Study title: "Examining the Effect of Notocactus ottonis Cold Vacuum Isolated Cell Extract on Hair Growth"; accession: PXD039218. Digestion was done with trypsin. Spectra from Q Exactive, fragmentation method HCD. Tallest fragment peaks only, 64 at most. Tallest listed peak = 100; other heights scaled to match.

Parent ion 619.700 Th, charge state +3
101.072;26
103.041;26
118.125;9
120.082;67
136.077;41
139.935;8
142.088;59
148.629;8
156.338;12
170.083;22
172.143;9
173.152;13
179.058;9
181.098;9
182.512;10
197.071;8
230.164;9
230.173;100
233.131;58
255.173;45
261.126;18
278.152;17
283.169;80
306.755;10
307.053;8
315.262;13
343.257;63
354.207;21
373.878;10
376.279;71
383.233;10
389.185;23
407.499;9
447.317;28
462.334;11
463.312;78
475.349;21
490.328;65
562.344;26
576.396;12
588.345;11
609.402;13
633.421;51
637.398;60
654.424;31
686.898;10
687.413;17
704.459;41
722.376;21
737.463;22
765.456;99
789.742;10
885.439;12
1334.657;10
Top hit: [TMT6plex]-LFFQPYQAGLSK[TMT6plex], 0.99
Modified residues: a TMT 6/10/11-plex tag on the N-terminus and a TMT 6/10/11-plex tag on K12 | Monoisotopic mass: 1856.0602 Da | Share of listed intensity explained: 60% | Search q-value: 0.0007 | Protein match: Ubiquitin-like modifier-activating enzyme 5 (Uba5, Q8VE47) | Observed mass: 1856.078 Da | Order not shown by the fragments: P5-Q7
Ion assignments:
y1: 376.279
y2: 463.312
y3: 576.396
y4: 633.421
y5: 704.459
b1: 343.257
b2: 490.328
b3: 637.398
b4: 765.456
a1: 315.262
a2: 462.334
a3: 609.402
a4: 737.463
internal PY-CO: 233.131
internal PY: 261.126
internal QPY: 389.185
imm. Q: 101.072
imm. F: 120.082
imm. Y: 136.077
whole tag: 230.173